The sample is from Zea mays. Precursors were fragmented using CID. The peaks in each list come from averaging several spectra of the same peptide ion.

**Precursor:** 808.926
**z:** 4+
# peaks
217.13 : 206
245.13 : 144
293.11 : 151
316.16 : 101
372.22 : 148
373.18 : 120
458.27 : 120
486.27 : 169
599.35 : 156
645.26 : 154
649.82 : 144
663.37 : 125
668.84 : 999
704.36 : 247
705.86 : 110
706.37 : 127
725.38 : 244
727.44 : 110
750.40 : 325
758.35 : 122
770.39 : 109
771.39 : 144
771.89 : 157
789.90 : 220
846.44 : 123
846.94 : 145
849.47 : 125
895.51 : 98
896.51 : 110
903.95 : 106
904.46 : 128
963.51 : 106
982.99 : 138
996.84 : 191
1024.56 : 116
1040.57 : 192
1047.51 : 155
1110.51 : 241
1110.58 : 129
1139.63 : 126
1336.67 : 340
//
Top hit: MLAGLLKPDTVEGTDIEIPEFNVSYKPQK - 0.99
Formula: C146H234N34O46S; Theoretical neutral mass: 3231.6737 Da; Matched intensity: 76%; Bonds covered: 20 of 28; Order taken from the database: M1-L2, P8-T10, G13-T14, P19-E20, Y25-K26, P27-K29
Ions assigned:
ion	m/z
a2+	217.13
b2+	245.13
b3+	316.16
y3+	372.22
b4+	373.18
a5+	458.27
b5+	486.27
b6+	599.35
y5+	663.37
y11++	668.84
y12++	725.38
b7+	727.44
y6+	750.40
b15++	771.39
b15++ isotope	771.89
y13++	789.90
y14++	846.44
y14++ isotope	846.94
y7+	849.47
y15++	903.95
y15++ isotope	904.46
y8+	963.51
y17++	982.99
y27+++	996.84
b10+	1040.57
y18++	1047.51
y9+	1110.58
b11+	1139.63
y11+	1336.67